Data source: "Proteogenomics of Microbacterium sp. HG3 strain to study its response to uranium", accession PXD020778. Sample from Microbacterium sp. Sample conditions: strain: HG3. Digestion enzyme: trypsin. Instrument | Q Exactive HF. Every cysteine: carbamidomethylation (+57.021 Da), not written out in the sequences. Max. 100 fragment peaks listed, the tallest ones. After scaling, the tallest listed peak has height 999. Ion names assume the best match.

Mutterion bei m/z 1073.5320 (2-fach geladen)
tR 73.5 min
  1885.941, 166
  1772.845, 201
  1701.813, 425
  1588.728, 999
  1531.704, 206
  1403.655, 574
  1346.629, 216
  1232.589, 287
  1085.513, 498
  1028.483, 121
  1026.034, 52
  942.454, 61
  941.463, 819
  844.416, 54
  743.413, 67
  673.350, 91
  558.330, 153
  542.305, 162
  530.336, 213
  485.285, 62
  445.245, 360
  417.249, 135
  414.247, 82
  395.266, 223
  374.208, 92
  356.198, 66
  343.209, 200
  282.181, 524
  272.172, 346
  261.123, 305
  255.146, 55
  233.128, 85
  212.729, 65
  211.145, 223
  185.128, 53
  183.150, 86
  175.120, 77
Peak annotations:
| m/z | ion |
|---|---|
| 175.120 | y1 |
| 272.172 | y2 |
| 343.209 | y3 |
| 414.247 | y4 |
| 485.285 | y5 |
| 542.305 | y6 |
| 673.350 | y7 |
| 844.416 | y9 |
| 941.463 | y10 |
| 1028.483 | y11 |
| 1085.513 | y12 |
| 1232.589 | y13 |
| 1346.629 | y14 |
| 1403.655 | y15 |
| 1531.704 | y16 |
| 1588.728 | y17 |
| 1701.813 | y18 |
| 1772.845 | y19 |
| 1885.941 | y20 |
| 261.123 | b2 |
| 374.208 | b3 |
| 445.245 | b4 |
| 558.330 | b5 |
| 743.413 | b7 |
| 255.146 | y2-NH3 |
| 356.198 | b3-H2O |
| 233.128 | a2 |
| 417.249 | a4 |
| 530.336 | a5 |
| 183.150 | internal-PL-CO |
| 185.128 | internal-LA |
| 211.145 | internal-PL |
| 282.181 | internal-PLA |
| 395.266 | internal-PLAL |
Putative peptide: YPLALGQGNFGSPGNMGAAAPR, 0.99
Formula: C94H144N28O28S
Calculated mass: 2145.0426 Da
Intensity explained: 98%
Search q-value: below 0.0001
Protein match: DNA gyrase subunit A (gyrA, A0ACD4B600)
Position in protein: 108-129